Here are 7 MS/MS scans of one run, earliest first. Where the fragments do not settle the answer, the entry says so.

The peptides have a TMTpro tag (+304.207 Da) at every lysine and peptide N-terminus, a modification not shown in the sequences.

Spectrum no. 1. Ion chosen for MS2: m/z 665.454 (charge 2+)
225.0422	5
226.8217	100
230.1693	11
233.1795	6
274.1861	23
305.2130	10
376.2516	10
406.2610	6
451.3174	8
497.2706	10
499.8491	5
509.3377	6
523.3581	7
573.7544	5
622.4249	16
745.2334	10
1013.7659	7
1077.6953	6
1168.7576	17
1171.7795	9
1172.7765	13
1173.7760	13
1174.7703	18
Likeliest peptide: none found
Measured neutral mass: 1328.893 Da

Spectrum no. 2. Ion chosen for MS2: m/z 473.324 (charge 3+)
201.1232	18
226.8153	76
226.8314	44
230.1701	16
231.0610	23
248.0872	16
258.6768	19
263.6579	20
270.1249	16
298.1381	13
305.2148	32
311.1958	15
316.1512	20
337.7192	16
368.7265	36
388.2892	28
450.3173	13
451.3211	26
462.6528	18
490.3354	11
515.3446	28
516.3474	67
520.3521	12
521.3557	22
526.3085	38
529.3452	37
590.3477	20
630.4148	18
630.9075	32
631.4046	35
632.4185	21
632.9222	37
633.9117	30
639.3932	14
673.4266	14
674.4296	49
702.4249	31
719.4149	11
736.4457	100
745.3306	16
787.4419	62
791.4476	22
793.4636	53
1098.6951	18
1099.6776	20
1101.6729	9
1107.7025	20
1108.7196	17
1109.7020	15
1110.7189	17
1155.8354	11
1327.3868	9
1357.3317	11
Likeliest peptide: no confident match
Measured neutral mass: 1416.950 Da

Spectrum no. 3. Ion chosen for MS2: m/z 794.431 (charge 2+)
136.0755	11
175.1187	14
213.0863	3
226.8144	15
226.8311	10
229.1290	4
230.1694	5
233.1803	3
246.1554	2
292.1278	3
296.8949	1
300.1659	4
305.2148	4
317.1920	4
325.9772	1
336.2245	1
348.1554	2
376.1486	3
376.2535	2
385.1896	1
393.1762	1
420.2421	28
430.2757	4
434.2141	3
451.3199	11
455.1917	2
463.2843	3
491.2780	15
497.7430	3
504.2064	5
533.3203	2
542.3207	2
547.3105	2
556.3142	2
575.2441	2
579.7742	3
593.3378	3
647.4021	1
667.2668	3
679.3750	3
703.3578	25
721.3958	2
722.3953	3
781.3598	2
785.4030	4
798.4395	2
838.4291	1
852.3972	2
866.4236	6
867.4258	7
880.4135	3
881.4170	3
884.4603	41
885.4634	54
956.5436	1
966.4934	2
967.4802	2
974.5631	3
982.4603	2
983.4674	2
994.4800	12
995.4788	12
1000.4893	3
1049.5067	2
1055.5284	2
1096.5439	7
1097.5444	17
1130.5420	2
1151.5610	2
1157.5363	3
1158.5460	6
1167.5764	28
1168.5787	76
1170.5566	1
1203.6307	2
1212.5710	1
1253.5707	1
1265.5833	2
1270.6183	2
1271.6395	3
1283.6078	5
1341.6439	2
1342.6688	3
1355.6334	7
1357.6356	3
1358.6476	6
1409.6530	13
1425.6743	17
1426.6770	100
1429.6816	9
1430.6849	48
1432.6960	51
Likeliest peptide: unassigned
Measured neutral mass: 1586.847 Da
Part of the spectrum fits: DAPDYQYLAAR (2+, m/z 793.91): y1 = 175.1187; y2 = 246.1554; y3 = 317.1920; y4 = 430.2757; b2 = 491.2780; y5 = 593.3378; b4 = 703.3578; y6 = 721.3958; b5 = 866.4236; y7 = 884.4603; b6 = 994.4800; y9 = 1096.5439; b7 = 1157.5363; y10 = 1167.5764

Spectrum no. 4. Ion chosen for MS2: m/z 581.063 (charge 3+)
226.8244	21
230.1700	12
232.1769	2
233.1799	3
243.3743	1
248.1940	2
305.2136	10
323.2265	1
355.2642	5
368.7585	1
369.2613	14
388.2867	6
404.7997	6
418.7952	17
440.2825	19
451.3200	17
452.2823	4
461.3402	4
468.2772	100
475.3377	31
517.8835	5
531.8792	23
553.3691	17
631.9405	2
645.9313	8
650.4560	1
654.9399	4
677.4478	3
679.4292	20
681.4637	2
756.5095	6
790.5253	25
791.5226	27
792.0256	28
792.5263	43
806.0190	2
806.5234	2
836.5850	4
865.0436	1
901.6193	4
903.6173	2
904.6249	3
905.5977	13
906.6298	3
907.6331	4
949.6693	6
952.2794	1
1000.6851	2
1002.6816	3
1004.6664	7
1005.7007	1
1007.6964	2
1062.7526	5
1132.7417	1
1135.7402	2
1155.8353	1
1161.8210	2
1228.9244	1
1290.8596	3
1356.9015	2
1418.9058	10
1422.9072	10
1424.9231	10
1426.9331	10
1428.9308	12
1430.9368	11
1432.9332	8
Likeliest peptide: KVLIVEK - moderate
Measured neutral mass: 1740.167 Da
What each peak is: whole tag = 305.2136; b1^2+ = 369.2613; b2^2+ = 418.7952; y1 = 451.3200; b3^2+ = 475.3377; b4^2+ = 531.8792; b6^2+ = 645.9313; y3 = 679.4292; b2 = 836.5850; y5 = 905.5977; b3 = 949.6693; y6 = 1004.6664; b4 = 1062.7526; b5 = 1161.8210; b6 = 1290.8596

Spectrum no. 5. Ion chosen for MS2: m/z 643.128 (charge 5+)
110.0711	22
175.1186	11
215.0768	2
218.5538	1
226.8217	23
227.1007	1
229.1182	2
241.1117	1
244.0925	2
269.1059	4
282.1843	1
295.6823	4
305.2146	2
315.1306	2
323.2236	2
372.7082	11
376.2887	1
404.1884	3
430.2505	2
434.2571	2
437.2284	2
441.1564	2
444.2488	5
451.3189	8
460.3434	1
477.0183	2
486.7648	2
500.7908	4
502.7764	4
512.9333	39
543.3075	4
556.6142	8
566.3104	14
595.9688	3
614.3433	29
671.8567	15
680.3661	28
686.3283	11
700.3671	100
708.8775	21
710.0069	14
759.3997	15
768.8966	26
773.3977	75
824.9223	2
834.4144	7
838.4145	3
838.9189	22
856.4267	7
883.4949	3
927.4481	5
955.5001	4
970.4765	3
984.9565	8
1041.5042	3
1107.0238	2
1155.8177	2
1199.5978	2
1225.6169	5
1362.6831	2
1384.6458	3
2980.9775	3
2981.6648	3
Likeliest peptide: not identified
Measured neutral mass: 3210.604 Da

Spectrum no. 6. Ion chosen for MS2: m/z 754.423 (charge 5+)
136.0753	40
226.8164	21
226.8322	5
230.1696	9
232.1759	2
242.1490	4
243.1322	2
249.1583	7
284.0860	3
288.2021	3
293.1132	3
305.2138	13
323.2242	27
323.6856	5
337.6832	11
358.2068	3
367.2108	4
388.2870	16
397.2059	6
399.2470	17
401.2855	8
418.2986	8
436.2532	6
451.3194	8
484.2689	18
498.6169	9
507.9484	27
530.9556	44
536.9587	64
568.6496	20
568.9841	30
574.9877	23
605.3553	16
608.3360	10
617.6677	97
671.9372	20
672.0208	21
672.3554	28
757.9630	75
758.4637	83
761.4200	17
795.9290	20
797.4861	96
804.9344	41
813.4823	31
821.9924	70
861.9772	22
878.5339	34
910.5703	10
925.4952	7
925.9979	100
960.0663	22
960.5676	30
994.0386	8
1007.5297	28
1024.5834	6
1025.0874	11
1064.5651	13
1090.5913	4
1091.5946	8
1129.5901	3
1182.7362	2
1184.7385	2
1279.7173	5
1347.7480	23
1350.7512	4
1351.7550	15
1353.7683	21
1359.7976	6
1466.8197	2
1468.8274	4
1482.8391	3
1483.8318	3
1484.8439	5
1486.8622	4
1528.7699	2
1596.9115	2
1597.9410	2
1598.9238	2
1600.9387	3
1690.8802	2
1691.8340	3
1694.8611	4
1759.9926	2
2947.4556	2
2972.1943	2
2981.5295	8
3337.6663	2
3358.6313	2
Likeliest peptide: unassigned
Measured neutral mass: 3767.079 Da

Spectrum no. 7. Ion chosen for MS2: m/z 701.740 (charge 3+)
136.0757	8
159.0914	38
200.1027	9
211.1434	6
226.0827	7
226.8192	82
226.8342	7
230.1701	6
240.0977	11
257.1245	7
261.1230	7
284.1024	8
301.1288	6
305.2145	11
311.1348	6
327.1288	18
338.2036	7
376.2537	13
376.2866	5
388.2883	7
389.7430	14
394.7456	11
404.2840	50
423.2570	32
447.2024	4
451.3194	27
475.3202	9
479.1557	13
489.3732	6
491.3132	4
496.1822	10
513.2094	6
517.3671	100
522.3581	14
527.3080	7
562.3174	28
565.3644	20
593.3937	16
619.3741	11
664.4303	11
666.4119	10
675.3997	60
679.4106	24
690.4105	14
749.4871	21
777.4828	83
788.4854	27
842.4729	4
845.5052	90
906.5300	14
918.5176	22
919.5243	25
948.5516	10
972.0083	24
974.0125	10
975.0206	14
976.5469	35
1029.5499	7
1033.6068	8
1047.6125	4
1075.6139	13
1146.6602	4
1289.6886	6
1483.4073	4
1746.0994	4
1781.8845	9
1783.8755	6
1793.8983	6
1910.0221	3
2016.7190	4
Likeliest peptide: AVFGVQFSDALAAAK - strong
Organism: Bdellovibrio bacteriovorus
Measured neutral mass: 2102.198 Da
What each peak is: whole tag = 305.2145; b1 = 376.2537; y1 = 451.3194; b2 = 475.3202; y2 = 522.3581; y3 = 593.3937; y4 = 664.4303; b4 = 679.4106; b6 = 906.5300

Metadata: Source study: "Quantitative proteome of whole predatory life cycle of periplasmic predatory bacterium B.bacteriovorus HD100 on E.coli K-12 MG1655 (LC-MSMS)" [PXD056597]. Material from Bdellovibrio bacteriovorus HD100 was analysed. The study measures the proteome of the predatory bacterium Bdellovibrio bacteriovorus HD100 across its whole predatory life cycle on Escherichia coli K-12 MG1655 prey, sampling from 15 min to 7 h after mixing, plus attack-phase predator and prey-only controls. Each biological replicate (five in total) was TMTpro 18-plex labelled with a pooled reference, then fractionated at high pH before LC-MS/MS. Conditions of this sample: strain: HD100 and K-12 MG1655; material: cell pellet; genotype: wild type; medium: Ca/HEPES buffer. Proteins were cut into peptides with trypsin. Spectrometer: Orbitrap Fusion Lumos.